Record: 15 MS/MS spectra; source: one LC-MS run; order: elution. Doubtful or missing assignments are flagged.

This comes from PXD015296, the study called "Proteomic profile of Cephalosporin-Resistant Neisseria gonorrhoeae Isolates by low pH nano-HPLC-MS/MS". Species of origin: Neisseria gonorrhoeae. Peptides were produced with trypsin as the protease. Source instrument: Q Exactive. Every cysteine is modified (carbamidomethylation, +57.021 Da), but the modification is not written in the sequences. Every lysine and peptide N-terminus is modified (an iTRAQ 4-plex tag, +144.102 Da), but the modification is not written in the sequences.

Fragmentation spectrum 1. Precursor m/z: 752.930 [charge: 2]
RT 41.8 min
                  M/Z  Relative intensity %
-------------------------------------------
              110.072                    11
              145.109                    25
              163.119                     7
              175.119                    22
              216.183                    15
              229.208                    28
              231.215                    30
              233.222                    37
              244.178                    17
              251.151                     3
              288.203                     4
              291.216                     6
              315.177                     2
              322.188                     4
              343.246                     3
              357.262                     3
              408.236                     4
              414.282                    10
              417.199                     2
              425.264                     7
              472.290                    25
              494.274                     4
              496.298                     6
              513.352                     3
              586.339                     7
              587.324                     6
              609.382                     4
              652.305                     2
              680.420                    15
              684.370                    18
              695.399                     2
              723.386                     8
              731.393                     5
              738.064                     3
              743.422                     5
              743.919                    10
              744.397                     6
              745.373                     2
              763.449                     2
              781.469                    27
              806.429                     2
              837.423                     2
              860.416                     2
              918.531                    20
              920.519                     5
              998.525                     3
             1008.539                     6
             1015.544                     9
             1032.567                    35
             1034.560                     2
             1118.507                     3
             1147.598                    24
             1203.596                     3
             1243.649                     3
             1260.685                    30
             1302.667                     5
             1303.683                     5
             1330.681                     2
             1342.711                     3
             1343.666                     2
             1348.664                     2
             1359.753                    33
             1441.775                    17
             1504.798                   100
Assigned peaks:
  110.072 imm. H
  145.109 tag ion
  175.119 y1
  216.183 a1
  244.178 b1
  251.151 int HI
  288.203 y2
  322.188 int LAH
  357.262 b2
  408.236 y3-17
  425.264 y3
  472.290 b3
  496.298 y4
  586.339 b4
  609.382 y5
  680.420 y6
  695.399 a5
  723.386 b5
  743.422 parent-18^2
  743.919 parent-17^2
  763.449 y7-18
  781.469 y7
  806.429 b6-18
  918.531 y8
  1015.544 y9-17
  1032.567 y9
  1147.598 y10
  1243.649 y11-17
  1260.685 y11
Top candidate: VLDNHTALAHIR picked at isotope +1 99%

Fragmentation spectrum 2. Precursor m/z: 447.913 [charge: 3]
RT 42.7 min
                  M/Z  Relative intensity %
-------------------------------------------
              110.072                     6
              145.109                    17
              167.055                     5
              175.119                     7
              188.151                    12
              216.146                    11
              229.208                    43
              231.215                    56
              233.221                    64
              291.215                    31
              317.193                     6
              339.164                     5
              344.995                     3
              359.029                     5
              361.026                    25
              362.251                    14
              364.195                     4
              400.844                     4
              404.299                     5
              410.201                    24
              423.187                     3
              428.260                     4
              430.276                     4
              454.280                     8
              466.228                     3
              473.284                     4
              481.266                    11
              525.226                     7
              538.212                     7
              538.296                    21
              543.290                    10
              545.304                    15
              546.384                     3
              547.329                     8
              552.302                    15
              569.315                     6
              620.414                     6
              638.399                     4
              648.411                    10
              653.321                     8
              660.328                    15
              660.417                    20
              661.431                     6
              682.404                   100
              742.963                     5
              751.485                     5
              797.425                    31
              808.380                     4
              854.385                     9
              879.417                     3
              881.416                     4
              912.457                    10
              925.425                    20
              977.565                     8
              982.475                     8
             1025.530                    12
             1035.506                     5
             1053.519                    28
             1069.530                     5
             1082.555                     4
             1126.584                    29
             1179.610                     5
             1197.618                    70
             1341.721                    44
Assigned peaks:
  145.109 tag ion
  188.151 a1
  216.146 b1
  291.215 y1
  317.193 b2
  362.251 y2
  430.276 b3
  473.284 y3-17
  545.304 b4
  547.329 y4
  660.417 y5
  797.425 y6
  912.457 y7
  1025.530 y8
  1126.584 y9
  1341.721 parent
Top candidate: ATLDDLGQAK plus a sodium ion in place of a proton (+21.982 Da), site not determined 90%

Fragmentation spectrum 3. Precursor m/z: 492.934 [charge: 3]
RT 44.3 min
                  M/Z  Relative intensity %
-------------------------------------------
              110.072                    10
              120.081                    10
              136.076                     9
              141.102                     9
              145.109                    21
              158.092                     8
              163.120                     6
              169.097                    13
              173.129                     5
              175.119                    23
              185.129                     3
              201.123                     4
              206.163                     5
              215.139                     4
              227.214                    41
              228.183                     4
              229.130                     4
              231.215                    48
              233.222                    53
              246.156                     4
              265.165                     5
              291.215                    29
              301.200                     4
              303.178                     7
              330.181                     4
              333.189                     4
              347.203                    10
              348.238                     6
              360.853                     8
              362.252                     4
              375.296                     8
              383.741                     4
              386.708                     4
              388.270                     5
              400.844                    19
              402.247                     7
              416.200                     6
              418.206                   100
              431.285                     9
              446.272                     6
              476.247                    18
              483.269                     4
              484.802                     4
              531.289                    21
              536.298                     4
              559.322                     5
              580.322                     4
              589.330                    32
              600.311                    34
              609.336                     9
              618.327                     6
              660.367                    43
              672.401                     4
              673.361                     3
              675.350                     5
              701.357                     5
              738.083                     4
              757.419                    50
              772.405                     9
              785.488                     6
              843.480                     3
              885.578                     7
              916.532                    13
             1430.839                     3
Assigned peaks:
  141.102 int PA-28
  145.109 tag ion
  158.092 y1-17
  169.097 int PA
  173.129 int IS-28
  175.119 y1
  185.129 int AL
  201.123 int IS
  229.130 y2-17
  246.156 y2
  303.178 b2
  347.203 y3
  418.206 b3
  476.247 y4
  531.289 b4
  589.330 y5
  600.311 b5-18
  618.327 b5
  660.367 y6
  701.357 b6-18
  757.419 y7
Top candidate: ASDISTPALETAR picked at isotope +1 99%

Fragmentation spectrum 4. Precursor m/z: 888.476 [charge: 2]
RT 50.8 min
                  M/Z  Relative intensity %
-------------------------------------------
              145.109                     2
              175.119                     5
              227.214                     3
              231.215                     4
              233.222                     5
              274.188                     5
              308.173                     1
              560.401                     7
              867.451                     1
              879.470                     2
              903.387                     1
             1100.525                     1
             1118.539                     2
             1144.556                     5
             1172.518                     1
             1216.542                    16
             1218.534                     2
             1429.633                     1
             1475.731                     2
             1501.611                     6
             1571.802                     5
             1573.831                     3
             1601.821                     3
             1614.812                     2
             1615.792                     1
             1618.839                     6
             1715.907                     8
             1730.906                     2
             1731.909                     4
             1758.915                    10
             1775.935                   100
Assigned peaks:
  145.109 tag ion
  175.119 y1
  308.173 b1
  560.401 y3
  879.470 parent-18^2
  1216.542 b10
  1573.831 a12
  1601.821 b12
  1775.935 parent
Top candidate: YVTAGMNPTDLKR, carrying a sodium ion in place of a proton (+21.982 Da) at an undetermined site 30%

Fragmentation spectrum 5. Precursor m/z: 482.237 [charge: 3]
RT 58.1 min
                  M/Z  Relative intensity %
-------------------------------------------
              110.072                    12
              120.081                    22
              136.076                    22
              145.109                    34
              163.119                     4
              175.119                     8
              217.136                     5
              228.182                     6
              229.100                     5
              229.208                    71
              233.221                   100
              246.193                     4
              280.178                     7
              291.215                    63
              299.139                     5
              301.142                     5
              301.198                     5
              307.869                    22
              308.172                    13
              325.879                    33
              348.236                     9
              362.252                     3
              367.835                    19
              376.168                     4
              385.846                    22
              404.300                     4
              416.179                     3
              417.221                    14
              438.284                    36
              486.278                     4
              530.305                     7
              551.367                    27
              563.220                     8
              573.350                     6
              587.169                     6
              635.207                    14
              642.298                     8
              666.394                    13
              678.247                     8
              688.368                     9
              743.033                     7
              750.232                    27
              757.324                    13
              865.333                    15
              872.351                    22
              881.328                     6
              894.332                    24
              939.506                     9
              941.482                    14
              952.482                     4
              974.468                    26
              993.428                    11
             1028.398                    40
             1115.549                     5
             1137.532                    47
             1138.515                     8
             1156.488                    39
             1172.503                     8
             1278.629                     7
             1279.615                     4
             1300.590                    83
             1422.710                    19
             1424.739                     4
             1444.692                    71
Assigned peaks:
  120.081 imm. F
  136.076 imm. Y
  145.109 tag ion
  280.178 a1
  291.215 y1
  308.172 b1
  438.284 y2
  551.367 y3
  642.298 b4
  688.368 y4
  757.324 b5
  894.332 b6
  974.468 y7
  1137.532 y8
  1444.692 parent
Top candidate: YYGNDDIFK with a sodium ion in place of a proton (+21.982 Da) (unlocalised) 90%

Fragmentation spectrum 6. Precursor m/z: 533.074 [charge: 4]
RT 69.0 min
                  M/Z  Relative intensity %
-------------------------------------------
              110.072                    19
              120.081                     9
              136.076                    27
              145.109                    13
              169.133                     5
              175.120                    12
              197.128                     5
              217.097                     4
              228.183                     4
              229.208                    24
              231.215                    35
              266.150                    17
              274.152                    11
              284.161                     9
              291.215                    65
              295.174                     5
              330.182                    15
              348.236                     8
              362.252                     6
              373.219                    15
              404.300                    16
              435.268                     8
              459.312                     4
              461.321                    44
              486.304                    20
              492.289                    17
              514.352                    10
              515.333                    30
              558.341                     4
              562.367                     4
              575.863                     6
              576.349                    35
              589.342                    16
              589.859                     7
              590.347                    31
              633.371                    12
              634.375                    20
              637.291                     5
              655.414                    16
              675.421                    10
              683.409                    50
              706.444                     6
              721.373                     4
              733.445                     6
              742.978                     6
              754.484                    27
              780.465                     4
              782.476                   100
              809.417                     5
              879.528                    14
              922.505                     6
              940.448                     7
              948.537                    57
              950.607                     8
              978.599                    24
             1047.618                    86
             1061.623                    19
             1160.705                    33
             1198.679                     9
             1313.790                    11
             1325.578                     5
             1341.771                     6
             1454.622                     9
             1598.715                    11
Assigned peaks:
  110.072 imm. H
  136.076 imm. Y
  145.109 tag ion
  169.133 int VP-28
  197.128 int VP
  266.150 int PVS-18
  284.161 int PVS
  291.215 y1
  404.300 y2
  461.321 y3
  558.341 y4-18
  576.349 y4
  589.859 b8^2
  655.414 a3
  675.421 y5
  683.409 b3
  754.484 a4
  782.476 b4
  879.528 b5
  950.607 a6
  978.599 b6
  1047.618 b7-18
  1160.705 b8-18
  1313.790 a9
  1341.771 b9
Top candidate: KEHVPVSIYLVN(+0.98)GIK 90%

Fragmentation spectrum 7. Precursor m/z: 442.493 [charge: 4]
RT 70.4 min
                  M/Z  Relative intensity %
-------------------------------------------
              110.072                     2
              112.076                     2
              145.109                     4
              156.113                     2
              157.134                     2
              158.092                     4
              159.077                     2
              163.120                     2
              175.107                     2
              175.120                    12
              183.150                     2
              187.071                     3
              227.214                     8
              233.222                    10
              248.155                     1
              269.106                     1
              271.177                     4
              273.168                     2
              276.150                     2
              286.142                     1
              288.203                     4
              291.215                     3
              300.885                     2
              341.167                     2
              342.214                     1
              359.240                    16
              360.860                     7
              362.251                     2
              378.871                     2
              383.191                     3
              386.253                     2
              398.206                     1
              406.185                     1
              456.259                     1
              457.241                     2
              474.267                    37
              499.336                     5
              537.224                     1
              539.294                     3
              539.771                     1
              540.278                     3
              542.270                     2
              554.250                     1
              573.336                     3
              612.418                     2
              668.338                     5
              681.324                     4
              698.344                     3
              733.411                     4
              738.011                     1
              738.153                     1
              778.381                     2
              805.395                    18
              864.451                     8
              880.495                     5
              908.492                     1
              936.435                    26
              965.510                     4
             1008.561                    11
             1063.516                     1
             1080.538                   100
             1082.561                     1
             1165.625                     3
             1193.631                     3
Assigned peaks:
  110.072 imm. H
  145.109 tag ion
  158.092 y1-17
  159.077 int DA-28
  175.120 y1
  187.071 int DA
  248.155 a1
  271.177 y2-17
  276.150 b1
  286.142 int IGD
  288.203 y2
  341.167 b4-17^2
  342.214 y3-17
  359.240 y3
  383.191 int PIGD
  398.206 b5^2
  456.259 y4-18
  457.241 y4-17
  474.267 y4
  573.336 y5
  681.324 b4-17
  778.381 b5-17
  880.495 a6
  908.492 b6
  965.510 b7
  1063.516 b8-17
  1080.538 b8
  1165.625 a9
  1193.631 b9
Top candidate: MHERPIGDLVDALR picked at isotope +1 99%

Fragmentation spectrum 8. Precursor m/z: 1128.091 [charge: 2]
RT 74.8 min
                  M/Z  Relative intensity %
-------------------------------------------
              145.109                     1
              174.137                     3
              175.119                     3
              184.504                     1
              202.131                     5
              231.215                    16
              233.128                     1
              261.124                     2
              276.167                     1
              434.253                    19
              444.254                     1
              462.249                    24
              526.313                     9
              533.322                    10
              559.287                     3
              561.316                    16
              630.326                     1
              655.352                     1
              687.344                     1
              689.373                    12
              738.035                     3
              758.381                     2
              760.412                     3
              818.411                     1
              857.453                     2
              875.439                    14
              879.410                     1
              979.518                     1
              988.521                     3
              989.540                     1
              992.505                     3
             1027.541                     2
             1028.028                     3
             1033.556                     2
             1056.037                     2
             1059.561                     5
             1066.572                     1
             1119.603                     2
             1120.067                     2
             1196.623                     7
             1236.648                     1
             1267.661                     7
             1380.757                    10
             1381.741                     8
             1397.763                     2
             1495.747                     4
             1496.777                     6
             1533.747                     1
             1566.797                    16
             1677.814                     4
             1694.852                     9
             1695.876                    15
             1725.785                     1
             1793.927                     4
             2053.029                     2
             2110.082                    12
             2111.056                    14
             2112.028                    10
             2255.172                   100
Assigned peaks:
  145.109 tag ion
  175.119 y1
  444.254 b3
  559.287 b4
  630.326 b5
  687.344 b6
  758.381 b7
  857.453 b8
  979.518 y9
  1066.572 y10
  1397.763 y13
  1793.927 y18-17
Top candidate: AVEDAGAVFAISPGLHESLAR picked at isotope +1 85%

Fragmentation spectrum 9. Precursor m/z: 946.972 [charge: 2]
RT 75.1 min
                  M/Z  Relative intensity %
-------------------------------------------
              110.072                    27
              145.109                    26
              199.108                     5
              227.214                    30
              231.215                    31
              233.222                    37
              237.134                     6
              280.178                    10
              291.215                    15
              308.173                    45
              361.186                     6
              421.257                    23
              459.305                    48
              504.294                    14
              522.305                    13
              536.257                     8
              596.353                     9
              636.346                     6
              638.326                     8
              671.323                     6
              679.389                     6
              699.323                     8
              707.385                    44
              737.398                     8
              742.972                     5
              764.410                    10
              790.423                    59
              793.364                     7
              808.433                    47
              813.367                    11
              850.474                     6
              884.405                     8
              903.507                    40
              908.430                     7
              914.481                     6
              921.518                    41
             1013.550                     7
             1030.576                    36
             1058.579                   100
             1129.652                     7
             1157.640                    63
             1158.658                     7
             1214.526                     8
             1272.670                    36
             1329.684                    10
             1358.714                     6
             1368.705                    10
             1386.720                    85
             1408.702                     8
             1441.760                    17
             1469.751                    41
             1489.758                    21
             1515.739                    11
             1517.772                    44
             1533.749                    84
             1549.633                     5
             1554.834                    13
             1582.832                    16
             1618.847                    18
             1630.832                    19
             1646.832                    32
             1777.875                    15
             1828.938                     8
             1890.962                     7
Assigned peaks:
  110.072 imm. H
  145.109 tag ion
  237.134 int HV
  280.178 a1
  308.173 b1
  421.257 b2
  504.294 b3-18
  522.305 b3
  679.389 a5
  707.385 b5
  790.423 b6-18
  808.433 b6
  903.507 b7-18
  908.430 y9-64
  921.518 b7
  1030.576 a8
  1058.579 b8
  1129.652 a9
  1157.640 b9
  1272.670 b10
  1329.684 b11
  1358.714 a12
  1368.705 b12-18
  1386.720 b12
  1469.751 b13-64
  1515.739 b13-18
  1533.749 b13
  1582.832 b14-64
  1618.847 a14
  1646.832 b14
  1777.875 b15
Top candidate: YITGQTLHVN(+0.98)GGM(+15.99)LMP 70%; YITGQTLHVN(+0.98)GGMLM(+15.99)P 25%

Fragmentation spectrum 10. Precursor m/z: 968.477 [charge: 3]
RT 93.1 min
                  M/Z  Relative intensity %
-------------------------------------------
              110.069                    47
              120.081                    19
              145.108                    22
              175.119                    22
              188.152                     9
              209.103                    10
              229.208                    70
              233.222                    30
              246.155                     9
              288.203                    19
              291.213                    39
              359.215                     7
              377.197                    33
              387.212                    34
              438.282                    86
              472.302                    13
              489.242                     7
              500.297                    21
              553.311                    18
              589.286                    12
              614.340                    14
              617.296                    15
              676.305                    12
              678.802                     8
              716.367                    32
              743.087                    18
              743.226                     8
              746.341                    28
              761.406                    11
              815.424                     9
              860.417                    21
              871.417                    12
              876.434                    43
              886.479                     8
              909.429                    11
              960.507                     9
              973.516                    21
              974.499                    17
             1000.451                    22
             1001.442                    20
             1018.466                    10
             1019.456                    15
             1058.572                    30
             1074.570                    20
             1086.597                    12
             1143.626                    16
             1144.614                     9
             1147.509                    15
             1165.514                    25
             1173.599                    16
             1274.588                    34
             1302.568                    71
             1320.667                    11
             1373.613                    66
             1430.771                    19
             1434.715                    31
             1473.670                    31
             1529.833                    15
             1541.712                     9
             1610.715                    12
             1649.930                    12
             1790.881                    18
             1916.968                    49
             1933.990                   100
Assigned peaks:
  110.069 imm. H
  120.081 imm. F
  145.108 tag ion
  209.103 int HA
  246.155 b1
  291.213 y1
  438.282 y2
  489.242 b3
  553.311 y3
  617.296 b4
  678.802 b11-17^2
  716.367 y4
  746.341 b5
  871.417 b15-18^2
  886.479 y6
  973.516 y7
  1000.451 b8-18
  1001.442 b8-17
  1018.466 b8
  1086.597 y8
  1143.626 y9
  1147.509 b9-18
  1165.514 b9
  1274.588 a10
  1302.568 b10
  1373.613 b11
  1430.771 y12
  1529.833 y13
  1541.712 b13-18
Top candidate: TENQENGTFHAVSSLGLSAVYDFK picked at isotope +1 90%

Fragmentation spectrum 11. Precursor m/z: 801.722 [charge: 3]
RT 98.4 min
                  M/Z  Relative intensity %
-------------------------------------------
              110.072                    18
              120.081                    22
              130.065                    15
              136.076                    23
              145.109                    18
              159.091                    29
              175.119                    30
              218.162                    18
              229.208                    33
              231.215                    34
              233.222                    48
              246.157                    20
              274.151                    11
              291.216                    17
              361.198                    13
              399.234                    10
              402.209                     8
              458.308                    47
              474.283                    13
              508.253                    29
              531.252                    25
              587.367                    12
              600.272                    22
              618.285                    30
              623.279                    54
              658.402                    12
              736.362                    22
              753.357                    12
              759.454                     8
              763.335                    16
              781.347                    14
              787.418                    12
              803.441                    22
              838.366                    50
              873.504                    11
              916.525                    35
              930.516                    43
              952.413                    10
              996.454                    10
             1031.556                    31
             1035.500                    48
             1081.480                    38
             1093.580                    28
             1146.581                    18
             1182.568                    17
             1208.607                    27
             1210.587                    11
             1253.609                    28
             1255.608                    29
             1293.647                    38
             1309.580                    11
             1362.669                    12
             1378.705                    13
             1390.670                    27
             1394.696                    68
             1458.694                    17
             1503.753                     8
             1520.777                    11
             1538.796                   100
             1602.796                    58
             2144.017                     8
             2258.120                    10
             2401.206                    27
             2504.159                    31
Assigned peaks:
  136.076 imm. Y
  145.109 tag ion
  159.091 imm. W
  175.119 y1
  246.157 a1
  274.151 b1
  361.198 y2
  402.209 b3
  474.283 y3
  531.252 b4
  587.367 y4
  600.272 b5-18
  618.285 b5
  658.402 y5
  753.357 a6
  759.454 y6
  763.335 b6-18
  781.347 b6
  838.366 b7
  873.504 y7
  930.516 y8
  1081.480 b9
  1093.580 y9
  1208.607 y10
  1309.580 b11
  1378.705 y12
Top candidate: EAGESYGWGLDYGNTALLWR picked at isotope +1 99%

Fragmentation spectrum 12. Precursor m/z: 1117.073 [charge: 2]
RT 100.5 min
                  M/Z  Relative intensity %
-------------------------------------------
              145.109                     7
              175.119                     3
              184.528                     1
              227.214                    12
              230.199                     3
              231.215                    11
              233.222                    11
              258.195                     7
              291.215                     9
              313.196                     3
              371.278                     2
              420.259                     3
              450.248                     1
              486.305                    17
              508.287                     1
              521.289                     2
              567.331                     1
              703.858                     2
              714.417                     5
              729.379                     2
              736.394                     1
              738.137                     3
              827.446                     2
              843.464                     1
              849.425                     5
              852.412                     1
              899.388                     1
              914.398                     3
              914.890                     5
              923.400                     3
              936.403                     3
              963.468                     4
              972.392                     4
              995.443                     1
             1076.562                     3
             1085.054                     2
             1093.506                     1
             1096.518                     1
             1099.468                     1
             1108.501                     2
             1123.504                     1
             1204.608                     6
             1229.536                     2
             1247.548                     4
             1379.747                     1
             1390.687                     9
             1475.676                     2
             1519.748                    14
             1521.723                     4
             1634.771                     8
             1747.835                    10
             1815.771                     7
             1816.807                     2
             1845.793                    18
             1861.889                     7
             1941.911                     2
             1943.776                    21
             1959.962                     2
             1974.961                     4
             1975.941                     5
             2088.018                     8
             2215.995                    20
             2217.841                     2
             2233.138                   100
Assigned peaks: none
Top candidate: unidentified

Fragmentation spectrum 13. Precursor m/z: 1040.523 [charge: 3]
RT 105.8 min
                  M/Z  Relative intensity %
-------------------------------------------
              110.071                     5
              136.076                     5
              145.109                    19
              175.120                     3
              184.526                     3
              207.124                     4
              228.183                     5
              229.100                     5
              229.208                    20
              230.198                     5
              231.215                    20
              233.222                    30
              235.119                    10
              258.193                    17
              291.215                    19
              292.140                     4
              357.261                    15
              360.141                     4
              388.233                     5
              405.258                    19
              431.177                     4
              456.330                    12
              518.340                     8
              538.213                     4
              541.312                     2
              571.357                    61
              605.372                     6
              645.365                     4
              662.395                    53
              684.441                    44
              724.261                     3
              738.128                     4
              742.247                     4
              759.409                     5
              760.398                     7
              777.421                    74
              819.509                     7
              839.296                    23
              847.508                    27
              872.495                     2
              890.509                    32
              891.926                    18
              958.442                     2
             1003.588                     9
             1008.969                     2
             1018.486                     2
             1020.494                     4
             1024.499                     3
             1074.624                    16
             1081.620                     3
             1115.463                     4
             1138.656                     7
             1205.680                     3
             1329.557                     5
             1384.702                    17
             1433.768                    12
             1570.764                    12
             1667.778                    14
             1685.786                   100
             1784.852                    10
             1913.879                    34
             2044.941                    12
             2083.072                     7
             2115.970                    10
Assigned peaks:
  110.071 imm. H
  136.076 imm. Y
  145.109 tag ion
  207.124 int PH-28
  229.100 int PM
  230.198 a1
  235.119 int PH
  258.193 b1
  291.215 y1
  292.140 int PHG
  357.261 b2
  360.141 int PMM
  388.233 y2-17
  405.258 y2
  431.177 int PMMA
  456.330 b3
  518.340 y3
  541.312 b8^2
  571.357 b4
  605.372 y4
  645.365 y5-17
  662.395 y5
  684.441 b5
  759.409 y6-18
  760.398 y6-17
  777.421 y6
  819.509 a6
  847.508 b6
  872.495 y7-18
  890.509 y7
  891.926 b15^2
  1003.588 y8
  1074.624 y9
  1081.620 b8
  1205.680 y10
  1384.702 b11
  1433.768 y12
  1570.764 b13
  1667.778 b14-18
  1685.786 b14
  1913.879 b16
  2044.941 b17
  2115.970 b18
Top candidate: LVVDLYPHGMDADDPMMALLN(+0.98)GSLNK picked at isotope +1 90%

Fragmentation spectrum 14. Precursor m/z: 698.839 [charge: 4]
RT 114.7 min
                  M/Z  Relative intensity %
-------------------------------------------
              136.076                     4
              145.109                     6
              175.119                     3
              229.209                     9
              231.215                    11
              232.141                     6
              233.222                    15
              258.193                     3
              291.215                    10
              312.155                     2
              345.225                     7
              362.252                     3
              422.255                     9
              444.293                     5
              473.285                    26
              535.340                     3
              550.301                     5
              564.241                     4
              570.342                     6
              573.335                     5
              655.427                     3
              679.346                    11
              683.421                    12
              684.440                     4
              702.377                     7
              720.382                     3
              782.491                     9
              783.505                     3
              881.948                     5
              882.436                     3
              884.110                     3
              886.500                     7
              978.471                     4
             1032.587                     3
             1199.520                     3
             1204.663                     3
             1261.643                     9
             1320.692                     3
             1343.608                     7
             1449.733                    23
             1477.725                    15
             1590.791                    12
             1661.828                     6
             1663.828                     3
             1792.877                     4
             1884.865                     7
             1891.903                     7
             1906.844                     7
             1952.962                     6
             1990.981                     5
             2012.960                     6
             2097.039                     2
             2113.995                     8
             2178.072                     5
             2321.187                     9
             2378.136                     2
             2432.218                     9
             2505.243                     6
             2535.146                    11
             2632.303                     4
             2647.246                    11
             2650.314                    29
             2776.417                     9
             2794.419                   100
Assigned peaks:
  136.076 imm. Y
  145.109 tag ion
  175.119 y1
  232.141 y2
  258.193 b1
  345.225 y3
  444.293 y4
  550.301 b3
  564.241 int DERY
  573.335 y5
  679.346 b4
  702.377 y6
  886.500 y8
  1320.692 y11
  1343.608 b10
  1449.733 y12
  1663.828 y14
  1792.877 y15
  1906.844 b14
  2113.995 y18
  2535.146 y21
Top candidate: LYEEIGEEVDERYDAIEEVLGR plus a sodium ion in place of a proton (+21.982 Da), site not determined 90%

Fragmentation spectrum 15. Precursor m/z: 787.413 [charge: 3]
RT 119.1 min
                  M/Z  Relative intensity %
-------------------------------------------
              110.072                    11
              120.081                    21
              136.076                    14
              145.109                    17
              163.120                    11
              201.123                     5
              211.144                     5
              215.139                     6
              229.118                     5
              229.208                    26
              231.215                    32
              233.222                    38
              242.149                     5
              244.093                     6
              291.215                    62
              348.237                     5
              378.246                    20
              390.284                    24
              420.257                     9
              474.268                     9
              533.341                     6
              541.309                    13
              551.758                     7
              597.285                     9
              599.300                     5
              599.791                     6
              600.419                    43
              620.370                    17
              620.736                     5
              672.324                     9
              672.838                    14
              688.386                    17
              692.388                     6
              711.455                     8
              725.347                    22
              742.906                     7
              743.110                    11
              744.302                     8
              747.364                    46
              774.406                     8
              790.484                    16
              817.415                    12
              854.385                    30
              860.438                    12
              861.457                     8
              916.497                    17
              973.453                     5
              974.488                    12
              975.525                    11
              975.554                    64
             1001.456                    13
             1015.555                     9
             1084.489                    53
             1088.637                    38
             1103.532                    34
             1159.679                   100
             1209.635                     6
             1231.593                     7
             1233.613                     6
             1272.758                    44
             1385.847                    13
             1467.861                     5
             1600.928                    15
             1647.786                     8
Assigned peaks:
  120.081 imm. F
  136.076 imm. Y
  145.109 tag ion
  291.215 y1
  378.246 y2
  474.268 b3
  541.309 y3
  747.364 b6
  817.415 y5
  860.438 b7
  916.497 y6
  974.488 b8
  1015.555 y7
  1103.532 b9
  1231.593 b10
Top candidate: SELTGDINEQLVVEFYSK picked at isotope +1 99%